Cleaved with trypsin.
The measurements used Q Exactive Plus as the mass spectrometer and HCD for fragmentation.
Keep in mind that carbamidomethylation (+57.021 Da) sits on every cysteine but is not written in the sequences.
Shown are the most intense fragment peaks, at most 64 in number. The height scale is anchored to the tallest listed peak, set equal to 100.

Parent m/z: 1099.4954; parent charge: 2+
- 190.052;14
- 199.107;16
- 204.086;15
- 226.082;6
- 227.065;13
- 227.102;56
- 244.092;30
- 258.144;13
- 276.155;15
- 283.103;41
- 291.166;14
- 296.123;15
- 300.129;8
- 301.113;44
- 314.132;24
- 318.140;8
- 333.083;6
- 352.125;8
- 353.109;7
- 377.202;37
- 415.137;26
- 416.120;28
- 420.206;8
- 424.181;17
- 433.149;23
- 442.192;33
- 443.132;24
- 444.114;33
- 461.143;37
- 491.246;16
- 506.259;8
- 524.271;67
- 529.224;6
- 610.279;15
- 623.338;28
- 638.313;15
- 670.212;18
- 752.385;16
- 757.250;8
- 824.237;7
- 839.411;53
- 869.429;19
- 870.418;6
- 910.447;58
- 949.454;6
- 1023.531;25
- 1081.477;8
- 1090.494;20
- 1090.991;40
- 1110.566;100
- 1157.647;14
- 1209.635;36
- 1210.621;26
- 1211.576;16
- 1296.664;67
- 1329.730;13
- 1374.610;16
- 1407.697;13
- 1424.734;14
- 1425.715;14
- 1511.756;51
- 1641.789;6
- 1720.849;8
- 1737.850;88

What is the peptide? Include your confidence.
QDGCPESQSVSLASEVFTEK [99%]

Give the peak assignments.
199.107 is int. PE-CO, 226.082 is b2-H2O, 227.065 is b2-NH3, 227.102 is int. PE, 244.092 is b2, 258.144 is y2-H2O, 276.155 is y2, 283.103 is b3-H2O, 296.123 is int. PES-H2O, 301.113 is b3, 314.132 is int. PES, 333.083 is int. DGC, 377.202 is y3, 433.149 is a4, 442.192 is int. PESQ, 443.132 is b4-H2O, 444.114 is b4-NH3, 461.143 is b4, 506.259 is y4-H2O, 524.271 is y4, 529.224 is int. PESQS, 623.338 is y5, 670.212 is b6-NH3, 752.385 is y6, 757.250 is b7-NH3, 839.411 is y7, 869.429 is y16++, 910.447 is y8, 1023.531 is y9, 1090.494 is precursor-H2O++, 1090.991 is precursor-NH3++, 1110.566 is y10, 1209.635 is y11, 1296.664 is y12, 1407.697 is y13-NH3, 1424.734 is y13, 1511.756 is y14, 1737.850 is y16